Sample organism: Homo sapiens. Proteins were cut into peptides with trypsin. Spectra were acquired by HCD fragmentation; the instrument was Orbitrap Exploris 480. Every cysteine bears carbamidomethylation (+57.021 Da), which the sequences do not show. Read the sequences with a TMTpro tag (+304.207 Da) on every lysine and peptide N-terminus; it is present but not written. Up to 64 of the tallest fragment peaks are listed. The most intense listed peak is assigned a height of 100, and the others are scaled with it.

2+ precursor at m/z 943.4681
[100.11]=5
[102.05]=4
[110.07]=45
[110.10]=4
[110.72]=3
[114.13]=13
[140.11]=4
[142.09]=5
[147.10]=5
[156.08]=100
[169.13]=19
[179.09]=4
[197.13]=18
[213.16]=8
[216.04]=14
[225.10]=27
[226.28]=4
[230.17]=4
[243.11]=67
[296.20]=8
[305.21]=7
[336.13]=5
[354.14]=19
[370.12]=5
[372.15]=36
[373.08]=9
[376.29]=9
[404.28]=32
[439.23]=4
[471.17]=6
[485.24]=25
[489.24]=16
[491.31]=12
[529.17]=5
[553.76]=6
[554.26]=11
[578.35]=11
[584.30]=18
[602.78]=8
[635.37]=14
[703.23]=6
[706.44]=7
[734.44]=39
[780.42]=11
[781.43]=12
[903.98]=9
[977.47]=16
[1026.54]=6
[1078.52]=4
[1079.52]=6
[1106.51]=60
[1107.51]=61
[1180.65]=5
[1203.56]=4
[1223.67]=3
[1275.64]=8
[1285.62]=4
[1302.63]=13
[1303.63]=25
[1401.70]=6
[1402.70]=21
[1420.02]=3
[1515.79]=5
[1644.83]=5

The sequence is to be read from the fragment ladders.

Since the precursor at m/z 943.4681 has charge 2+, its neutral mass is 1884.922 Da.

y ions read from the C-terminal end; the starting point is water plus a proton (19.018):
y1 156.08: +137.06 = H
y2 243.11: +87.03 = S
y3 372.15: +129.04 = E
y4 485.24: +113.09 = L/I
y5 584.30: +99.06 = V
y7 780.42: +196.12 = a gap consistent with P + V
Last y -> MH+ (whole peptide): 1105.51 = a gap, left open

Stepping through the b ions from the N-terminus, beginning from a proton (1.007):
b1 404.28: +403.27 = V with the terminal +304.21
b2 491.31: +87.03 = S
b3 578.35: +87.04 = S
b4 635.37: +57.02 = G
b5 734.44: +99.07 = V
b6 977.47: +243.03 = Y(+79.97)
b7 1106.51: +129.04 = E
b8 1203.56: +97.05 = P
b9 1302.63: +99.07 = V
b10 1401.70: +99.07 = V

Assigned peptide VSSGVY(ph)EPVVIESH, theoretical mass 1884.920 Da. The mass differences alone cannot distinguish L from I.

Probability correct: 0.99
Matched peaks:
ion	m/z
imm E	102.05
imm H	110.07
y1	156.08
int PV-CO	169.13
int PV	197.13
int VI	213.16
imm Y(ph)	216.04
y2-H2O	225.10
y2	243.11
int PVV	296.20
cleaved tag	305.21
y3-H2O	354.14
y3	372.15
int Y(ph)E	373.08
a1	376.29
b1	404.28
y4	485.24
b2	491.31
int GVY(ph)E	529.17
b3	578.35
y5	584.30
b4	635.37
a5	706.44
b5	734.44
y7	780.42
b6	977.47
a7	1078.52
b7	1106.51
b7 13C	1107.51
b8	1203.56
b9	1302.63
b10	1401.70